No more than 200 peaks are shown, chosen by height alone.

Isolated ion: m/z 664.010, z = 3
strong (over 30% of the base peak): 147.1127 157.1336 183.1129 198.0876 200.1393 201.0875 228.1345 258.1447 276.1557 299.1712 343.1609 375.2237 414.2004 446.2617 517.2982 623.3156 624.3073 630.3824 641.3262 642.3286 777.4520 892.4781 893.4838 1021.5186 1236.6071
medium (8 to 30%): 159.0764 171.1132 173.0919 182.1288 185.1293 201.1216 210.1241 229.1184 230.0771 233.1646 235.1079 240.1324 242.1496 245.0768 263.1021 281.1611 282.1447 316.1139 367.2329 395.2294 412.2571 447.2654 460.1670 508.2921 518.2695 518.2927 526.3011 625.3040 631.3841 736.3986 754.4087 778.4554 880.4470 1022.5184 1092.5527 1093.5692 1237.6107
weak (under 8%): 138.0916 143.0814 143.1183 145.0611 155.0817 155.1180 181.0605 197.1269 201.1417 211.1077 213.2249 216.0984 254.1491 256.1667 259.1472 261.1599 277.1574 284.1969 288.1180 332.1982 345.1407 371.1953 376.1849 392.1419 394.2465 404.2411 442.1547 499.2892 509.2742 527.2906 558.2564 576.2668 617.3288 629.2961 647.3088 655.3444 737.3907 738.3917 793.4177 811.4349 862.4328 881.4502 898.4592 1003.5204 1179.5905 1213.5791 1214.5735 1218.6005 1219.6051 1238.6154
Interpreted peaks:
* 143.0814 = internal-AA
* 143.1183 = internal-VA-CO
* 145.0611 = internal-GS
* 147.1127 = y1
* 157.1336 = internal-AI-CO
* 159.0764 = internal-SA
* 171.1132 = internal-VA
* 173.0919 = internal-AE-CO
* 185.1293 = internal-AI
* 198.0876 = internal-GSA-H2O
* 200.1393 = a2
* 201.0875 = internal-AE
* 201.1216 = internal-DI-CO
* 201.1417 = a2 isotope
* 210.1241 = b2-H2O
* 211.1077 = b2-NH3
* 216.0984 = internal-GSA
* 228.1345 = b2
* 229.1184 = internal-DI
* 230.0771 = internal-ND
* 233.1646 = internal-FL-CO
* 235.1079 = internal-DF-CO
* 242.1496 = internal-AAV
* 245.0768 = internal-ED
* 256.1667 = internal-LAA
* 258.1447 = y2-H2O
* 259.1472 = y2-H2O isotope
* 261.1599 = internal-FL
* 263.1021 = internal-DF
* 276.1557 = y2
* 277.1574 = y2 isotope
* 281.1611 = b3-H2O
* 282.1447 = b3-NH3
* 284.1969 = internal-VAI
* 288.1180 = internal-SAE
* 299.1712 = b3
* 316.1139 = internal-AED
* 332.1982 = internal-FLA
* 343.1609 = internal-IND
* 345.1407 = internal-GSAE
* 371.1953 = internal-AAVE
* 375.2237 = y3
* 376.1849 = internal-DFL
* 394.2465 = b4-H2O
* 395.2294 = b4-NH3
* 412.2571 = b4
* 414.2004 = internal-AIND
* 446.2617 = y4
* 447.2654 = y4 isotope
* 499.2892 = y5-H2O
* 508.2921 = b5-H2O
* 509.2742 = b5-NH3
* 517.2982 = y5
* 526.3011 = b5
* 623.3156 = b6-H2O
* 630.3824 = y6
* 631.3841 = y6 isotope
* 641.3262 = b6
* 642.3286 = b6 isotope
* 736.3986 = b7-H2O
* 737.3907 = b7-NH3
* 738.3917 = b7-NH3 isotope
* 754.4087 = b7
* 777.4520 = y7
* 778.4554 = y7 isotope
* 793.4177 = b8-H2O
* 811.4349 = b8
* 880.4470 = b9-H2O
* 881.4502 = b9-H2O isotope
* 892.4781 = y8
* 893.4838 = y8 isotope
* 898.4592 = b9
* 1021.5186 = y9
* 1022.5184 = y9 isotope
* 1092.5527 = y10
* 1179.5905 = y11
* 1213.5791 = b12
* 1218.6005 = y12-H2O
* 1219.6051 = y12-H2O isotope
* 1236.6071 = y12
* 1237.6107 = y12 isotope
* 1238.6154 = y12 2nd isotope
Shortlist:
  QVAINDIGSAEDFLAAVEK	99%
Share of listed intensity explained: 85% | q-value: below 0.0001 | Measured neutral mass: 1989.008 Da | Order not fixed by the main ion series: Q1-V2

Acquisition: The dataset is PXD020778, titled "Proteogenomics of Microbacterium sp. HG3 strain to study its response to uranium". Sample source (organism): Microbacterium sp. Experimental condition: strain: HG3. The proteins had been digested by trypsin. Spectra from Q Exactive HF.